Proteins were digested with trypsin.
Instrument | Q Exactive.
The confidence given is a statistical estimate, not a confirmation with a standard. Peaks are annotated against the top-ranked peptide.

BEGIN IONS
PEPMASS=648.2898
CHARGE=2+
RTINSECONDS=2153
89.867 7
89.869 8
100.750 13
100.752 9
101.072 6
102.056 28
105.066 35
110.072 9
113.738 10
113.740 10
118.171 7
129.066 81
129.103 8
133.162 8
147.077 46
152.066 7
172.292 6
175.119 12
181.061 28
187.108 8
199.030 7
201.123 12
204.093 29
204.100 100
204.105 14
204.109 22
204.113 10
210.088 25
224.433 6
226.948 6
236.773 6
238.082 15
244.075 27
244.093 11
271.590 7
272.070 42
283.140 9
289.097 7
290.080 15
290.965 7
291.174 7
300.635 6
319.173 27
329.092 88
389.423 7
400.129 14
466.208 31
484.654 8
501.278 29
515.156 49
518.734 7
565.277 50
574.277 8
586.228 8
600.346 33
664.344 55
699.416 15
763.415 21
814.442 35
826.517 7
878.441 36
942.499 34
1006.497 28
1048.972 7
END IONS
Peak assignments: y1 = 175.12, y3 = 319.17, y4 = 466.21, y5 = 565.28, y6 = 664.34, y7 = 763.42, y8 = 878.44, y10 = 1006.50, b2 = 290.08, y5-64 = 501.28, y6-64 = 600.35, y7-64 = 699.42, y8-64 = 814.44, y10-64 = 942.50, b2-18 = 272.07, b3-18 = 329.09, b4-18 = 400.13, b5-18 = 515.16, a1 = 102.06, internal GAD = 244.09, internal C(+57.02)GA = 289.10
Peptide call: EC(+57.02)GADVVVM(+15.99)GSR
Confidence in the match: 99%
Theoretical neutral mass: 1294.5646 Da | Precursor error: +0.4 ppm | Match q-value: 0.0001 | Observed mass: 1294.565 Da